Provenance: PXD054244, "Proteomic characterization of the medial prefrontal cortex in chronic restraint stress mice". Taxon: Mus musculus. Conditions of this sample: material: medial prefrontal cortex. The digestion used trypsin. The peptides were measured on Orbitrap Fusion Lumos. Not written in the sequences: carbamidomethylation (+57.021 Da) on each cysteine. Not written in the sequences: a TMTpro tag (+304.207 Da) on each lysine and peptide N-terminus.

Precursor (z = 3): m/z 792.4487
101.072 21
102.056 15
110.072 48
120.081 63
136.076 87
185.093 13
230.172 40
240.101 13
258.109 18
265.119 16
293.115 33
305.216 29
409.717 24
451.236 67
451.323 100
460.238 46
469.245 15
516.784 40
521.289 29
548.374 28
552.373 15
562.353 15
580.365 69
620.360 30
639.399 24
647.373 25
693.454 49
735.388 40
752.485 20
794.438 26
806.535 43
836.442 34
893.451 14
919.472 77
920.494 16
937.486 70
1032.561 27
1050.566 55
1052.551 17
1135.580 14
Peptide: SEVDTTLYEQVLLEK 99%
Modifications: only the fixed ones
Formula: C94[13C]14H177N19[15N]4O35
Calculated monoisotopic mass: 2374.3129 Da
Explained intensity: 61%
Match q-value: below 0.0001
Source protein: Anoctamin-10 (Ano10, Q8BH79)
Location: 472-486
Protein's organism: Mus musculus
Precursor neutral mass: 2374.324 Da
Order not shown by the fragments: S1-E2, Y8-V11
Peak labels:
101.072 21 imm Q
102.056 15 imm E
110.072 48 n/a
120.081 63 n/a
136.076 87 imm Y
185.093 13 n/a
230.172 40 n/a
240.101 13 EQ-H2O internal
258.109 18 EQ internal
265.119 16 YE-CO internal
293.115 33 YE internal
305.216 29 intact tag
409.717 24 n/a
451.236 67 n/a
451.323 100 y1
460.238 46 n/a
469.245 15 n/a
516.784 40 n/a
521.289 29 b2
548.374 28 n/a
552.373 15 n/a
562.353 15 y2-H2O
580.365 69 y2
620.360 30 b3
639.399 24 n/a
647.373 25 n/a
693.454 49 y3
735.388 40 b4
752.485 20 n/a
794.438 26 n/a
806.535 43 y4
836.442 34 b5
893.451 14 n/a
919.472 77 b6-H2O
920.494 16 n/a
937.486 70 b6
1032.561 27 b7-H2O
1050.566 55 b7
1052.551 17 n/a
1135.580 14 n/a
Further peaks fit a co-eluting peptide: VGEGFEETLGEAVISTK (3+), giving y2 552.373, y3 639.399, b4 647.373, y4 752.485, b5 794.438